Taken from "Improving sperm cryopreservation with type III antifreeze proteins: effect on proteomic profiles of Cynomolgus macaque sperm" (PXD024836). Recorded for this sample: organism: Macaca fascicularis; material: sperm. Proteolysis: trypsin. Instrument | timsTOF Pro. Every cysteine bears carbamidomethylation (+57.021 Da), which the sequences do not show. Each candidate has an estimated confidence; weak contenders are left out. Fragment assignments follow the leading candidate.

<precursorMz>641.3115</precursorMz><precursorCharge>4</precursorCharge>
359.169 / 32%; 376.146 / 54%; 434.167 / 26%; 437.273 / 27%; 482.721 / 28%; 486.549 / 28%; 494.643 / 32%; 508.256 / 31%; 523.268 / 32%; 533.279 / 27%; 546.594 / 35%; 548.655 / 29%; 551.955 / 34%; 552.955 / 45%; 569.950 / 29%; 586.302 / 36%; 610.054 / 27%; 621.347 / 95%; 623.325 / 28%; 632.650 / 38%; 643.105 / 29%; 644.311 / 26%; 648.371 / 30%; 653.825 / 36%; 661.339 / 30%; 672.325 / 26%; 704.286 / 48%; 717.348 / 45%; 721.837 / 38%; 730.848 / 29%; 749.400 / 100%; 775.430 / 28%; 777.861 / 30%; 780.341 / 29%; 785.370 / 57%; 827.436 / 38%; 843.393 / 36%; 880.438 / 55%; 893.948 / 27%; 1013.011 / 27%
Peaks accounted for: 508.256 -> y4 | 621.347 -> y5 +L | 749.400 -> y6 +Q | 880.438 -> y7 +M | 653.825 -> y11++ | 827.436 -> y14++ +PHI | 551.955 -> y14+++ | 376.146 -> b3 +PYD | 780.341 -> b7 | 785.370 -> b14++ | 533.279 -> int. PHINA | 661.339 -> int. PHINAQ
Top candidate: PYDYGALEPHINAQIMQLHHSK
Conf.: 0.90
PTMs: none; Intensity explained: 40%; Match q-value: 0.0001; Neutral mass: 2561.217 Da; Order not shown by the fragments: P1-D3, Y4-L7, P9-I11, N12-Q14, H19-K22